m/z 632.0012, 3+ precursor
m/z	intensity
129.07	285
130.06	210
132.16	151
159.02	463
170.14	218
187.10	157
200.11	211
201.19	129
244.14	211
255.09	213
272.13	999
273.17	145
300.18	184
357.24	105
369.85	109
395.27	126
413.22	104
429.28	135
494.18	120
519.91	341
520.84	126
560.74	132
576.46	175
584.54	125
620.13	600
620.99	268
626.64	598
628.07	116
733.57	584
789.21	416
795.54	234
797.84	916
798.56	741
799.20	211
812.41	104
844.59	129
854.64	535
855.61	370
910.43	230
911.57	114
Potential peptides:
  WLENISLKDGPFVYGR 99%
Formula: C89H132N22O24
Backbone bonds with an ion: 11 of 15
Protein match: Dimethyladenosine transferase 1, mitochondrial (Tfb1m, Q8JZM0)
Residues: 154-169
Order not shown by the fragments: N4-I5, P11-F12, Y14-R16
Peak annotations: 159.02 (immonium W), 272.13 (a2), 300.18 (b2), 369.85 (y6^2), 395.27 (y3), 429.28 (b3), 494.18 (y4), 519.91 (y9^2), 576.46 (y10^2), 620.13 (y11^2), 733.57 (y13^2), 795.54 (y7), 797.84 (y14^2), 854.64 (y15^2), 910.43 (y8), 911.57 (y8+i)

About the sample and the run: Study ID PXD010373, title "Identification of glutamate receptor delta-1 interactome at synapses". Sample organism: Mus musculus. Experimental condition: strain: Swiss; material: brain synaptic membrane fraction; time: postnatal day 15; extract: immunoprecipitation, on-bead tryptic digest. The peptides come from proteins digested with trypsin. How were the spectra acquired? On Orbitrap Fusion Lumos, using HCD. Expect fragment mass errors of up to 0.5 m/z.